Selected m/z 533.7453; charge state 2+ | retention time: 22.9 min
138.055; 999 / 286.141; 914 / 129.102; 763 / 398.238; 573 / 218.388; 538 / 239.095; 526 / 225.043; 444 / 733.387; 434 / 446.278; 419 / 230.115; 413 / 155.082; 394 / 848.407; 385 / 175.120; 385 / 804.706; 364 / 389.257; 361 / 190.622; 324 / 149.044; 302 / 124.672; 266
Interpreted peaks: 175.120 = y1 +R | 389.257 = y3 +LT | 446.278 = y4 +G | 733.387 = y7 +GTE | 848.407 = y8 +D | 155.082 = b2-CH4SO
Best hit: AM[Oxidation]DGTEGLTR 99%
Mods: oxidation on M2
Chemical formula: C41H71N13O18S
Monoisotopic mass: 1065.4761 Da
Mass error: -0.0 ppm
Precursor neutral mass: 1065.476 Da
Termini: one end was not made by the enzyme

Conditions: Trypsin shaving of 1e9 conidia for 5 min at 37 C, filtered, acidified, dried; nanoLC (C18, 90 min gradient) on Q Exactive HF, Top15 DDA, positive mode. Sample details: material: conidial surface peptides (trypsin shaving); medium: potato dextrose agar. Proteins were subjected to digestion with trypsin. MS instrument: Q Exactive HF.